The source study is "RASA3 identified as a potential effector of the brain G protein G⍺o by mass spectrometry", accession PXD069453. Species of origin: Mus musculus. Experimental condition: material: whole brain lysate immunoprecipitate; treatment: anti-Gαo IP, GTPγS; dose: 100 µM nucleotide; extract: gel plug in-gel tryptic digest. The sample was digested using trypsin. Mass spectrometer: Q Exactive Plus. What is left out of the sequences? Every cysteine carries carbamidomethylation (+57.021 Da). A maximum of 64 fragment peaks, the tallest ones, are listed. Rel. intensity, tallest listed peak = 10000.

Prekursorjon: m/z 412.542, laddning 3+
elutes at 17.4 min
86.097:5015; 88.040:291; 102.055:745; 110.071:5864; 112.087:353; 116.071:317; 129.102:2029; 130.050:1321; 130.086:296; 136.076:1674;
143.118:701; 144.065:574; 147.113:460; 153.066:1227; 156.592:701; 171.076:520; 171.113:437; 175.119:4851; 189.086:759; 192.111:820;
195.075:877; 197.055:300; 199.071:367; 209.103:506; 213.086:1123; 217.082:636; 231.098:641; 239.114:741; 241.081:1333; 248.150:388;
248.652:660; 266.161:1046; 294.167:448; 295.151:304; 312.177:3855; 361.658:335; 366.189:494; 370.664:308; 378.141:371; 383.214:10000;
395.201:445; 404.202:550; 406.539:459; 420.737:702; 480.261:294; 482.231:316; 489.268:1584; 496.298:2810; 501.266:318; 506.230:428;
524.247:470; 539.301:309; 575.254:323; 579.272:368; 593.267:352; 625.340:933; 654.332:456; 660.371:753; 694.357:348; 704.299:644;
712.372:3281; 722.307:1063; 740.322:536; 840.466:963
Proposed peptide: AYEM[Oxidation]TKLAHR
Confidence: 0.75
Next best: other (0.25)
Observed mass: 1234.604 Da
Explained peaks: imm(L/I) at 86.097; imm(E) at 102.055; imm(H) at 110.071; imm(R-NH3) at 112.087; imm(Y) at 136.076; y2²⁺ at 156.592; y1 at 175.119; y3²⁺ at 192.111; int. AH at 209.103; y4²⁺ at 248.652; y2-H2O at 294.167; y2-NH3 at 295.151; y2 at 312.177; b6-H2O²⁺ at 361.658; y3-NH3 at 366.189; b6²⁺ at 370.664; y3 at 383.214; p-H2O³⁺ at 406.539; y4 at 496.298; y8²⁺ at 501.266; int. EM[Oxidation]TK at 506.230; b6 at 740.322